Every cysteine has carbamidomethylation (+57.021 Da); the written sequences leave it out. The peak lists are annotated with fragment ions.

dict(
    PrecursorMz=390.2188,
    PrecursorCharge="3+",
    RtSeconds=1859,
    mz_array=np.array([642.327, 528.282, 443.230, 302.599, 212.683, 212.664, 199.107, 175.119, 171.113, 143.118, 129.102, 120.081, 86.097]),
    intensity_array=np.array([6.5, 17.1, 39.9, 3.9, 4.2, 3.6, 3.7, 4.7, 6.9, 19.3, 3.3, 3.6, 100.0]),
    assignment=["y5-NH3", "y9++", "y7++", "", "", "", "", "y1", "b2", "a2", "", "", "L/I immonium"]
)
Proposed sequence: LGIPEAERQR
Posterior probability: 0.90
Lower-ranked matches: none found
Molecular formula: C49H85N17O16
Mass error: -1.2 ppm
Backbone bonds with an ion: 4 of 9
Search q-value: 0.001
Precursor neutral mass: 1167.635 Da
Residues whose order the peaks leave open: P4-Q9

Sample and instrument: This sample is of Microbacterium sp. origin. Experimental condition: strain: Viu2A. The proteins had been digested by trypsin. The instrument in this experiment was Q Exactive HF.